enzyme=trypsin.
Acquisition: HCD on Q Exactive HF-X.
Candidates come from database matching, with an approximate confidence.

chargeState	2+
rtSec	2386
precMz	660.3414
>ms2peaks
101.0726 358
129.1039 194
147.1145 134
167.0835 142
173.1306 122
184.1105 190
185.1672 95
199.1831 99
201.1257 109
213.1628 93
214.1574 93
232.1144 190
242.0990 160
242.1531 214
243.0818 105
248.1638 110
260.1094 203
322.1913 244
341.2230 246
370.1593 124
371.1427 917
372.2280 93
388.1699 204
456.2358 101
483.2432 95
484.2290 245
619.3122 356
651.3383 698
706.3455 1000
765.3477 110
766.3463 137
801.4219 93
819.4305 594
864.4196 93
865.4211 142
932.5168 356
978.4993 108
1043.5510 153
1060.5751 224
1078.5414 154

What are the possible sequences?
QMQLLSGGEQTK
How sure: 99%

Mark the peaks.
y7 (706.3455), b3-NH3 (371.1427), precursor-H2O²⁺ (651.3383), y8 (819.4305), a1 (101.0726), y6 (619.3122), y9 (932.5168), b4-NH3 (484.2290), y10 (1060.5751), int(QL) (242.1531), b3 (388.1699), b2 (260.1094), y1-H2O (129.1039), a2 (232.1144), b2-H2O (242.0990), y10-NH3 (1043.5510), y1 (147.1145), b3-H2O (370.1593), int(LS-CO) (173.1306), y2 (248.1638), int(LS) (201.1257), b2-NH3 (243.0818), b4-H2O (483.2432), int(QL-CO) (214.1574), y8-H2O (801.4219)